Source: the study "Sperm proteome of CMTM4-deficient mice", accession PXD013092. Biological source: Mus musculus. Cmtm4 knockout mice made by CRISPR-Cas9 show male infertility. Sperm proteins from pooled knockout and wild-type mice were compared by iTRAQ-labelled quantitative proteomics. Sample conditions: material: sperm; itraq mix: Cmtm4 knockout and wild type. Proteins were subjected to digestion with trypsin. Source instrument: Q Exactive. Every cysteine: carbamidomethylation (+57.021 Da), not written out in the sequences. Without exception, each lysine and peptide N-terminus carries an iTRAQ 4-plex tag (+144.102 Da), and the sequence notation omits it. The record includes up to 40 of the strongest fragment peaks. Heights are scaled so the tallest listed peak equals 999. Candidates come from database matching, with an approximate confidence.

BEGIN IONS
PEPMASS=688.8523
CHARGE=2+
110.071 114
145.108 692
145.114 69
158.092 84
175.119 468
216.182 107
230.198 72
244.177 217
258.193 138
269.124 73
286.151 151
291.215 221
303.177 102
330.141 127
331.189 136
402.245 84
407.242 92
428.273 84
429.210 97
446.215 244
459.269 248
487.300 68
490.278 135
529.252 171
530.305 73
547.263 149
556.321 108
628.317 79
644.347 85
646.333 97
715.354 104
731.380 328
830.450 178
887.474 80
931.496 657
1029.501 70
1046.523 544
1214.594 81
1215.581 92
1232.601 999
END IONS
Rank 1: WDTVSNQVQR - almost certain
Modified residues: only the fixed ones; Elemental formula: C56[13C]3H93N18[15N]O19; Error: -4.8 ppm; Matched intensity: 61%; Backbone bonds with an ion: 9 of 9; Source protein: Regucalcin (Rgn, Q64374); Position in protein: 42-51; Taxon: Mus musculus; Stretches of unproven order: none
Peak identities:
  145.11 intact tag
  158.09 y1-NH3+
  175.12 y1+
  286.15 y2-NH3+
  303.18 y2+
  330.14 int(SNQ)
  331.19 b1+
  402.25 y3+
  429.21 int(VSNQ)
  446.22 b2+
  529.25 b3-H2O+
  530.31 y4+
  547.26 b3+
  628.32 b4-H2O+
  644.35 y5+
  646.33 b4+
  715.35 b5-H2O+
  731.38 y6+
  830.45 y7+
  931.50 y8+
  1029.50 y9-NH3+
  1046.52 y9+